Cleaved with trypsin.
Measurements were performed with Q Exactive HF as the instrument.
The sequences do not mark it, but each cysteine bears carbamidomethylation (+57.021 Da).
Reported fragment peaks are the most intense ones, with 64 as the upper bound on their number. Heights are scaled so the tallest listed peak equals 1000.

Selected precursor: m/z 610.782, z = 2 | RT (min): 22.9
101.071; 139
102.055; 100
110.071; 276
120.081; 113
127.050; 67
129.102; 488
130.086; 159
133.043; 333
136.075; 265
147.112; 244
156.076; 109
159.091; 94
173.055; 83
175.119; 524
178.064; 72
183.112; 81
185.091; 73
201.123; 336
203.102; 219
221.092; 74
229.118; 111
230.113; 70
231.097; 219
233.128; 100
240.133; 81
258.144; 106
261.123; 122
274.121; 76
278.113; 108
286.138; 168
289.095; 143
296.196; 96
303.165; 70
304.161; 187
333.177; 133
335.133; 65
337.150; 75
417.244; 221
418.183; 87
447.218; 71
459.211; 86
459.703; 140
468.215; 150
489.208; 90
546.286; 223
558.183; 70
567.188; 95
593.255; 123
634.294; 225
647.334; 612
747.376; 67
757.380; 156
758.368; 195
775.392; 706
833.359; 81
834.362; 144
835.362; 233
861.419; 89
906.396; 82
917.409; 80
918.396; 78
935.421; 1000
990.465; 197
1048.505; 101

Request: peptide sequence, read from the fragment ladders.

The precursor ion at m/z 610.782 carries charge 2+, so its neutral mass is 1219.549 Da.

y series, read from the C-terminus, beginning at water plus a proton (19.018):
y1 175.119: +156.101 = R
y2 304.161: +129.042 = E
y3 417.244: +113.083 = L/I
y4 546.286: +129.042 = E
y5 647.334: +101.048 = T
y6 775.392: +128.058 = Q
y7 935.421: +160.029 = C(+57.02)
y8 1048.505: +113.084 = L/I
Last y ion to MH+: 172.05 = a gap consistent with D + G

We read the b series from the N-terminus, starting from a proton (1.007):
b2 173.055: +172.048 = a gap consistent with D + G
b3 286.138: +113.083 = L/I

Reading, N- to C-terminus: [172.048 Da]LCQTELER (unresolved stretches are given as masses). L is written for L/I.

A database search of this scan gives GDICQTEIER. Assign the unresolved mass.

172.048 = GD (calculated 172.048)
The whole peptide comes to 1219.550 Da, against 1219.549 measured.

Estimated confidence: high, 99%
Assigned peaks:
101.071 → Q immonium
102.055 → E immonium
133.043 → C(cam) immonium
173.055 → b_2
175.119 → y_1
201.123 → int. DI-CO
203.102 → int. TE-CO
229.118 → int. DI
230.113 → int. QT
231.097 → int. TE
258.144 → a_3
274.121 → int. IC
286.138 → b_3
289.095 → int. CQ
304.161 → y_2
417.244 → y_3
459.211 → y_7-H2O++
459.703 → y_7-NH3++
468.215 → y_7++
546.286 → y_4
647.334 → y_5
757.380 → y_6-H2O
758.368 → y_6-NH3
775.392 → y_6
918.396 → y_7-NH3
935.421 → y_7
1048.505 → y_8